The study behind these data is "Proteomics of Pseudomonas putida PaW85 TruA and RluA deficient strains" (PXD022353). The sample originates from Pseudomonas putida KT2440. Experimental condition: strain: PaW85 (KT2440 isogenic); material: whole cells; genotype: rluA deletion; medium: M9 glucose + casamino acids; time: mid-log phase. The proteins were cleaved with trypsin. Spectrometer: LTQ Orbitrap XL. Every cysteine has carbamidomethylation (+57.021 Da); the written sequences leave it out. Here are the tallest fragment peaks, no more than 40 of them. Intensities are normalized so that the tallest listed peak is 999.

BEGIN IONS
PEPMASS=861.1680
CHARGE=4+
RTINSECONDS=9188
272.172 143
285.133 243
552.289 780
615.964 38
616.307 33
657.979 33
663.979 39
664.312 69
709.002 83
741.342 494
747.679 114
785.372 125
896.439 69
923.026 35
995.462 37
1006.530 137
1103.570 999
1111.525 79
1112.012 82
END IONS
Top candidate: HFHAPGGN[Deamidated]GVRVDSHLYSGYSVPPNYDSLIGK
Probability: 0.45
Observed mass: 3440.643 Da
Peaks accounted for: b2 = 285.13, y10 2+ = 552.29, b17 3+ = 615.96, b19 3+ = 663.98, b13-H2O 2+ = 664.31, b15 2+ = 785.37, b19 2+ = 995.46, y9 = 1006.53, y10 = 1103.57, b21-H2O 2+ = 1111.53, b21-NH3 2+ = 1112.01